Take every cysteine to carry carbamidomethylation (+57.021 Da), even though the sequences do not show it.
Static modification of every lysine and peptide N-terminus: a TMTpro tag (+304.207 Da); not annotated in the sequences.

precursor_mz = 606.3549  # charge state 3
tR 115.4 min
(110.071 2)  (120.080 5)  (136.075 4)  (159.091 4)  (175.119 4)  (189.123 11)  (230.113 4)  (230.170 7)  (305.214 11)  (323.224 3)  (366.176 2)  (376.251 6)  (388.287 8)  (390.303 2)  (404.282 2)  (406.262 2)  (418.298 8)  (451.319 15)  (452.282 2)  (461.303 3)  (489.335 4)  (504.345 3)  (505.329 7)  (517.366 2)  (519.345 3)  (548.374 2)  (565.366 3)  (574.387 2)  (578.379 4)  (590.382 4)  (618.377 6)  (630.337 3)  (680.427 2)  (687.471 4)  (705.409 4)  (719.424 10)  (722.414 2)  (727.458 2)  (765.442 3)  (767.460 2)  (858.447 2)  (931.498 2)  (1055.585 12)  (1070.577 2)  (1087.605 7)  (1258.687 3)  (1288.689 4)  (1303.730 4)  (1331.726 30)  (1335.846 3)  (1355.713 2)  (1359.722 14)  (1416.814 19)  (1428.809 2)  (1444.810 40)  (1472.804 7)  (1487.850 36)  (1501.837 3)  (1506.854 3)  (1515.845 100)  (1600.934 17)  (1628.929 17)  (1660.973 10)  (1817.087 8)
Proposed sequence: ALESPERPFLAILG
Reliability: 0.99
Precursor error: +0.5 ppm; Protein: Phosphoglycerate kinase 1 (Pgk1, P09411); Observed mass: 1816.043 Da; Cleavage: one end was not made by the enzyme; Order taken from the database: P5-E6, P8-F9, L13-G14
Ions assigned: 120.080 immonium F, 189.123 y2, 305.214 tag ion, 376.251 b1, 489.335 b2, 590.382 a3, 618.377 b3, 705.409 b4, 931.498 b6, 1070.577 b7-NH3, 1087.605 b7, 1303.730 a9, 1331.726 b9, 1416.814 a10, 1444.810 b10, 1487.850 a11, 1515.845 b11, 1600.934 a12, 1628.929 b12

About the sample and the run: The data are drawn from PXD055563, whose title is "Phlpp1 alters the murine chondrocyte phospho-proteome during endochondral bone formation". The biological source of the sample is Mus musculus. Experimental condition: material: chondrocytes; extract: total protein (unenriched); fraction: 10. enzyme=trypsin. These spectra were measured on Orbitrap Fusion Lumos.